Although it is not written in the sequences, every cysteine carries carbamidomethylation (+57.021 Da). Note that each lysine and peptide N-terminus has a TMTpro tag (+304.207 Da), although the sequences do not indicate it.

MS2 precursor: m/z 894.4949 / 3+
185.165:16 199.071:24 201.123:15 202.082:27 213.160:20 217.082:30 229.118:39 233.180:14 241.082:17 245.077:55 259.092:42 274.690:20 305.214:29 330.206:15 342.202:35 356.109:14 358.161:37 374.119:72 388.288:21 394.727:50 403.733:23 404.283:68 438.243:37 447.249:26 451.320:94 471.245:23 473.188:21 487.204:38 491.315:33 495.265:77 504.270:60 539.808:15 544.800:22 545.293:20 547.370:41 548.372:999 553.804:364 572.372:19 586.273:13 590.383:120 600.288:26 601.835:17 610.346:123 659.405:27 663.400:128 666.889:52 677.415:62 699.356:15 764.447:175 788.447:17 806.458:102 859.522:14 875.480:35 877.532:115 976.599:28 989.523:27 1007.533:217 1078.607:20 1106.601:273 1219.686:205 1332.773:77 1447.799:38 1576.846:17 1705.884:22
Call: VSVSESNVLLDEEVLTDPK
Certainty: 99%
Modifications: only the fixed ones
Elemental formula: C105[13C]14H199N23[15N]4O41
Intensity explained: 77%
Bonds covered: 17 of 18
Protein match: Neurofibromin (Nf1, Q04690)
Annotation:
185.165 16 int VL-CO
199.071 24 int SE-H2O
201.123 15 int LD-CO
202.082 27 int SN
213.160 20 int VL
217.082 30 int SE
229.118 39 int LD
233.180 14 ?
241.082 17 int EE-H2O
245.077 55 int DE
259.092 42 int EE
274.690 20 y(2)++
305.214 29 intact tag
330.206 15 ?
342.202 35 int LLD
356.109 14 int DEE-H2O
358.161 37 int LDE
374.119 72 int DEE
388.288 21 ?
394.727 50 ?
403.733 23 ?
404.283 68 b(1)
438.243 37 ?
447.249 26 ?
451.320 94 y(1)
471.245 23 int LLDE
473.188 21 int DEEV
487.204 38 int LDEE
491.315 33 b(2)
495.265 77 ?
504.270 60 ?
539.808 15 ?
544.800 22 ?
545.293 20 ?
547.370 41 ?
548.372 999 y(2)
553.804 364 ?
572.372 19 b(3)-H2O
586.273 13 ?
590.383 120 b(3)
600.288 26 ?
601.835 17 ?
610.346 123 ?
659.405 27 b(4)-H2O
663.400 128 y(3)
666.889 52 ?
677.415 62 b(4)
699.356 15 ?
764.447 175 y(4)
788.447 17 y(11)++
806.458 102 b(5)
859.522 14 y(5)-H2O
875.480 35 b(6)-H2O
877.532 115 y(5)
976.599 28 y(6)
989.523 27 b(7)-H2O
1007.533 217 b(7)
1078.607 20 a(8)
1106.601 273 b(8)
1219.686 205 b(9)
1332.773 77 b(10)
1447.799 38 b(11)
1576.846 17 b(12)
1705.884 22 b(13)

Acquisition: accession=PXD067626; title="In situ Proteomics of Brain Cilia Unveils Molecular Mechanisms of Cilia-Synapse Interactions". Biological source: Mus musculus. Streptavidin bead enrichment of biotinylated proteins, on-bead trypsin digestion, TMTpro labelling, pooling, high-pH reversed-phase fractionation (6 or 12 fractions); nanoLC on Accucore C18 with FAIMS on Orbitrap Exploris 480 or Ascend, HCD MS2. Sample details: extract: streptavidin-enriched biotinylated proteins; fraction: fraction 3. Digested with trypsin. Fragmentation mode: HCD.